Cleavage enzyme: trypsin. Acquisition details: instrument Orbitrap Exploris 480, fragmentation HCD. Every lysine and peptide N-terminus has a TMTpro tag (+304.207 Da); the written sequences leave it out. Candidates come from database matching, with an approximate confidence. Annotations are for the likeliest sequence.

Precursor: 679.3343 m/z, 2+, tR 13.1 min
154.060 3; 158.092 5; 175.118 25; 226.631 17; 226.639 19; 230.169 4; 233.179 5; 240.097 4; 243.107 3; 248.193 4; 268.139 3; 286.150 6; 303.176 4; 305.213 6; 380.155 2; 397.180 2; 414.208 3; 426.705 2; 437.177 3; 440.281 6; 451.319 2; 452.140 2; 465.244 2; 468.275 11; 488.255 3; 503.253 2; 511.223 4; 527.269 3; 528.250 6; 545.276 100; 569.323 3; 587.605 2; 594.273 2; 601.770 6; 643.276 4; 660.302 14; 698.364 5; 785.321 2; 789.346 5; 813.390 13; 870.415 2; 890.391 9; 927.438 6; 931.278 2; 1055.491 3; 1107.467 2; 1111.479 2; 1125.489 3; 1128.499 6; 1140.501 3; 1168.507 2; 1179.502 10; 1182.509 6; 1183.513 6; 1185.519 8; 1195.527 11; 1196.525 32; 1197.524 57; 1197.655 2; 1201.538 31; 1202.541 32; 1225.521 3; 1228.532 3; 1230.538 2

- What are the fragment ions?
  158.092,y1-NH3
175.118,y1
243.107,internal-GGQ
286.150,y2-NH3
303.176,y2
305.213,intact tag
414.208,y3-NH3
440.281,a1
468.275,b1
488.255,y4
528.250,y5-NH3
545.276,y5
569.323,b2
643.276,y6-NH3
660.302,y6
698.364,b3
789.346,y7
813.390,b4
870.415,b5
890.391,y8
927.438,b6
1055.491,b7

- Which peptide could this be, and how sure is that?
  YTEDGGQQR
Confidence in the match: 99%

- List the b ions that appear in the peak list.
  b1, b2, b3, b4, b5, b6 and b7.

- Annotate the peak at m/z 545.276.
  mz=545.276; ion=y5; description=the last 5 residues (GGQQR), charge 1+

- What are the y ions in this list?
  y1, y2, y4, y5, y6, y7 and y8.

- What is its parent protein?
  Nebulin-related-anchoring protein (Nrap, Q80XB4), residues 226 to 234.